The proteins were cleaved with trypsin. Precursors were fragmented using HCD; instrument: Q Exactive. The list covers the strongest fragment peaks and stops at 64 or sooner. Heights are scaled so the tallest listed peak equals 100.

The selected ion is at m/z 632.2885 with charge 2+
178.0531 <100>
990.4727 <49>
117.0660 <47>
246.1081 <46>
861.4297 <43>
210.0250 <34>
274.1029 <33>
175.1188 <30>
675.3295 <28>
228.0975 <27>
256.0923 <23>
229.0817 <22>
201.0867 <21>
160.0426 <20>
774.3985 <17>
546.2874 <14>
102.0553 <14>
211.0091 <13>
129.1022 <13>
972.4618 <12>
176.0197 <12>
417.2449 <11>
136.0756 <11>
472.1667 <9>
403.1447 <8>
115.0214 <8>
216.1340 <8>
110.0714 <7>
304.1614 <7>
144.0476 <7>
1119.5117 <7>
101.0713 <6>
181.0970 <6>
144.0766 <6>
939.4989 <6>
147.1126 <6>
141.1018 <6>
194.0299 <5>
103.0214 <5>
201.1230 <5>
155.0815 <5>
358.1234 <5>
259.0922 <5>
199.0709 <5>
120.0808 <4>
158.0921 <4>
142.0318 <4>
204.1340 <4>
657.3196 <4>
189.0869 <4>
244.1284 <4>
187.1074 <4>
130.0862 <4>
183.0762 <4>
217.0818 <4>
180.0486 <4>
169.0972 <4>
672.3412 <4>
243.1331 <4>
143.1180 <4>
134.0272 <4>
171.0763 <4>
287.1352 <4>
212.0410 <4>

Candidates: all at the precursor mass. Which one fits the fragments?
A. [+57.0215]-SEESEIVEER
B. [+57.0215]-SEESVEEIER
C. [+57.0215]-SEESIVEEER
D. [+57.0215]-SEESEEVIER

B, i.e. [+57.0215]-SEESVEEIER. Matched b and y ion counts: 8 for A, 11 for B, 8 for C and 9 for D.

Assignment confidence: high
Peaks accounted for: 175.1188 [y1+], 304.1614 [y2+], 417.2449 [y3+], 546.2874 [y4+], 675.3295 [y5+], 774.3985 [y6+], 861.4297 [y7+], 990.4727 [y8+], 1119.5117 [y9+], 274.1029 [b2+], 403.1447 [b3+], 158.0921 [y1-NH3+], 287.1352 [y2-NH3+], 657.3196 [y5-H2O+], 972.4618 [y8-H2O+], 256.0923 [b2-H2O+], 472.1667 [b4-H2O+], 117.0660 [a1+], 246.1081 [a2+], 169.0972 [internal SV-H2O], 187.1074 [internal SV], 189.0869 [internal ES-CO], 199.0709 [internal ES-H2O], 217.0818 [internal ES], 243.1331 [internal EI], 259.0922 [internal EE], 102.0553 [imm(E)]